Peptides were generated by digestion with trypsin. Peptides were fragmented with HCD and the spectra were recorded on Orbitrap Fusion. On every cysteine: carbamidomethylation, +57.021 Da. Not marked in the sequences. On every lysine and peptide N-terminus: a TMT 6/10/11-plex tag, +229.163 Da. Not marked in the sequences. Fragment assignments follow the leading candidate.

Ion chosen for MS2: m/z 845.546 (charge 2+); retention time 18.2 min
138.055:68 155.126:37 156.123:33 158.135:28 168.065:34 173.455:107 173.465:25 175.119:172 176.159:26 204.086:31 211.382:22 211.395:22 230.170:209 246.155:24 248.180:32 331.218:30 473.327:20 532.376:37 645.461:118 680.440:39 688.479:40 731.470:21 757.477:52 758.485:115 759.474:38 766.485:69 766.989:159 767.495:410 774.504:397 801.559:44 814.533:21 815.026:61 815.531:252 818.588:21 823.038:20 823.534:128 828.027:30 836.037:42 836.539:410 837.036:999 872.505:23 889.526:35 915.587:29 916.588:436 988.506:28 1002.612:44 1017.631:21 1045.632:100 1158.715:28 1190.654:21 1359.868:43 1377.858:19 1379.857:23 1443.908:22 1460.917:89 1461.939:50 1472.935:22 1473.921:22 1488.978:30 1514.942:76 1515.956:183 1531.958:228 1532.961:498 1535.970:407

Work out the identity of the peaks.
{"175.119": "y1 +R", "532.376": "y2 +K", "645.461": "y3 +L", "774.504": "y4 +E", "889.526": "y5 +D", "1002.612": "y6 +L", "1359.868": "y7 +K", "680.440": "y7^2+", "331.218": "b1 +T", "688.479": "b2 +K", "801.559": "b3 +L", "916.588": "b4 +D", "1045.632": "b5 +E", "1158.715": "b6 +L", "1515.956": "b7 +K", "758.485": "b7^2+", "757.477": "y4-17", "872.505": "y5-17", "1017.631": "a5", "836.539": "precursor-18^2+", "837.036": "precursor-17^2+", "230.170": "cleaved tag"}

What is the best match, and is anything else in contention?
TKLDELKR
Confidence in the match: 0.99
Other contenders: none close

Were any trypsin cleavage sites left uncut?
2 altogether: after K2 and K7.

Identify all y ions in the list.
y1, y2, y3, y4, y5, y6 and y7.

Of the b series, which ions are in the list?
b1, b2, b3, b4, b5, b6 and b7.

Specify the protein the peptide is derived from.
Nucleobindin-1 (NUCB1, Q02818), residues 98 to 105 (not unique: other genes encoding it, 1).